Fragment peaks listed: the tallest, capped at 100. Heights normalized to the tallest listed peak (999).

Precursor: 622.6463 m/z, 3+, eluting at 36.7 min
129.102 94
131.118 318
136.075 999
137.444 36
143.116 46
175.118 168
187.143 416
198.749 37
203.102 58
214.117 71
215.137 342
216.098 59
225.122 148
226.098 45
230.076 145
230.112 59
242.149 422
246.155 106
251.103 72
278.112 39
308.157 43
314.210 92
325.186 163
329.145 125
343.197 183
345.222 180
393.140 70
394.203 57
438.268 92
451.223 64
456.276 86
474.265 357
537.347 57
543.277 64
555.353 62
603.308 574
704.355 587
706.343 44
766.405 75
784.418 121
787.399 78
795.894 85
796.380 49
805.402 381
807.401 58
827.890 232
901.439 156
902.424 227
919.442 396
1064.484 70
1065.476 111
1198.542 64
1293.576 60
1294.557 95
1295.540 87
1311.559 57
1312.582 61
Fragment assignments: y1 175.12, y2 246.16, y3 345.22, y4 474.27, y5 603.31, y6 704.36, y7 805.40, y8 919.44, b2 242.15, b3 343.20, b4 456.28, b5 555.35, b7 784.42, y7-H2O 787.40, y7-H2O++ 394.20, y8-H2O 901.44, y8-NH3 902.42, y8-H2O++ 451.22, y9-NH3 1065.48, y11-H2O 1293.58, y11-NH3 1294.56, b2-NH3 225.12, b3-H2O 325.19, b4-H2O 438.27, b7-H2O 766.41, internal-TL-CO 187.14, internal-TT 203.10, internal-VN 214.12, internal-TL 215.14, internal-NT 216.10, internal-ND 230.08, internal-QT 230.11, internal-YN 278.11, internal-VND 329.15, internal-NDY 393.14, immonium Y 136.08
Proposed peptide: LQTLVNDYNTTEEVAR
Estimated probability: 0.99
Theoretical neutral mass: 1864.9167 Da | Precursor mass error: +0.2 ppm | Intensity explained: 81% | Bonds covered: 13 of 15 | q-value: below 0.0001 | From protein: Staphylococcal nuclease domain-containing protein 1 (tsn-1, Q19328) | Position in protein: 882-897 | Species: Caenorhabditis elegans | Observed mass: 1864.917 Da | Order taken from the database: L1-Q2, N6-D7

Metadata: The analysed material came from Caenorhabditis elegans. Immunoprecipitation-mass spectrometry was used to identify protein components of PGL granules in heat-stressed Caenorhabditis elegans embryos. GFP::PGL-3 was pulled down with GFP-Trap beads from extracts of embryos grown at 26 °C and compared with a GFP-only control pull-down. Proteins were cut into peptides with trypsin. Acquisition details: instrument Orbitrap Exploris 480, fragmentation HCD.